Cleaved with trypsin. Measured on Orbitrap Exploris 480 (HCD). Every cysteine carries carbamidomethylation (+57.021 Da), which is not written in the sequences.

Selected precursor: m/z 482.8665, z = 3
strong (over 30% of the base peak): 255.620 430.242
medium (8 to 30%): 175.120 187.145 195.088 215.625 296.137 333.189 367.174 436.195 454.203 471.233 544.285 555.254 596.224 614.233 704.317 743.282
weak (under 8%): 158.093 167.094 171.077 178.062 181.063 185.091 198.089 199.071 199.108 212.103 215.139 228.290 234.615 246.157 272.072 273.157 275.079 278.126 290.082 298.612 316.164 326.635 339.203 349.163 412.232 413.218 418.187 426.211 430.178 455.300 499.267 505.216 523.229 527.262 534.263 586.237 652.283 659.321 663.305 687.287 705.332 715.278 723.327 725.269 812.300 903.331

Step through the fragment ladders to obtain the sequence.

At charge 3+, a precursor m/z of 482.8665 gives a neutral mass of 1445.578 Da.

Series: y; read from: C-terminus; start: water plus a proton (19.018):
y1 175.120: +156.102 = R
y2 246.157: +71.037 = A
y3 333.189: +87.032 = S
y4 430.242: +97.053 = P
y5 544.285: +114.043 = N
y6 704.317: +160.032 = C(+57.02)
Interval from the last y ion to the full peptide (MH+): 742.27 = an unread stretch

Starting from a proton (1.007), the b series reads from the N-terminus:
b2 195.088: +194.081 = a gap that could be G + H
b3 296.137: +101.049 = T
b4 367.174: +71.037 = A
b5 454.203: +87.029 = S
b6 614.233: +160.030 = C(+57.02)
b7 743.282: +129.049 = E

From these steps alone: <194.081>TASCECNPSAR.

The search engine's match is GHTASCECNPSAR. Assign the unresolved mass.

The gap of 194.081 is GH, calculated 194.080.
The peptide's calculated mass is 1445.578 Da.

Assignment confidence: 0.99
Fragment annotation:
- y1-NH3+, 158.093
- a2+, 167.094
- y1+, 175.120
- internal PS, 185.091
- b2+, 195.088
- internal NP, 212.103
- y4++, 215.625
- y2+, 246.157
- internal CE-H2O, 272.072
- internal CN, 275.079
- b3-H2O+, 278.126
- internal CE, 290.082
- b3+, 296.137
- y3-NH3+, 316.164
- y3+, 333.189
- b4-H2O+, 349.163
- b4+, 367.174
- y4-H2O+, 412.232
- y4-NH3+, 413.218
- a5+, 426.211
- y4+, 430.242
- b5-H2O+, 436.195
- b5+, 454.203
- y5-NH3+, 527.262
- y5+, 544.285
- b6-H2O+, 596.224
- b6+, 614.233
- y6-NH3+, 687.287
- y6+, 704.317
- b7-H2O+, 725.269
- b7+, 743.282